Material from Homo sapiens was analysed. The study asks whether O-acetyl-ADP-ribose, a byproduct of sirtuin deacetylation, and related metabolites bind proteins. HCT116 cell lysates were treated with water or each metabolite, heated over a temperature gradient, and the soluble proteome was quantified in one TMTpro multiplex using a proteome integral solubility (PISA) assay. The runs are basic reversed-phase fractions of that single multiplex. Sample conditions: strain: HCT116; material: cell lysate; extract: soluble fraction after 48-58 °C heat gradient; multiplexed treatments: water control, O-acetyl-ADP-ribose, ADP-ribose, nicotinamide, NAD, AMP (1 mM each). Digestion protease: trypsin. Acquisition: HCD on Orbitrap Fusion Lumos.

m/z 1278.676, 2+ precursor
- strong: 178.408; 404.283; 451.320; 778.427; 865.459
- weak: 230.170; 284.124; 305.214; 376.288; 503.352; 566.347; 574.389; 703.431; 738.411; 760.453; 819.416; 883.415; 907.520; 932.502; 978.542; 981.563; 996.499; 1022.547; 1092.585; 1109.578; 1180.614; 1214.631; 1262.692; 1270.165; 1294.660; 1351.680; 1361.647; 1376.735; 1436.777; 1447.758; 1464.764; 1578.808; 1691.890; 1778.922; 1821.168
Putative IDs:
1. [+304.2071]-VVAEGFDSANGINISPDDK[+304.2071]: 99%
Modified residues: a TMTpro tag on the N-terminus and a TMTpro tag on K19
Formula: C99[13C]14H180N24[15N]4O38
Monoisotopic mass: 2555.3364 Da
Cleavages seen: 17 of 18
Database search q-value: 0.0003
Source protein: Serum paraoxonase/arylesterase 2 (PON2, Q15165)
Organism: Homo sapiens
Measured neutral mass: 2555.337 Da
Peak annotations: y4 (778.427), y5 (865.459), y1 (451.320), b1 (404.283), y2 (566.347), b4 (703.431), b2 (503.352), y7 (1092.585), b7 (1022.547), b3 (574.389), b13 (1578.808), b11 (1351.680), cleaved tag (305.214), a1 (376.288), b12 (1464.764), b10 (1294.660), b8 (1109.578), p-17^2 (1270.165), b14 (1691.890), y9 (1262.692), y6 (978.542), b9 (1180.614), b6 (907.520), y10 (1376.735), b15 (1778.922), b5 (760.453), y11 (1447.758), a12 (1436.777)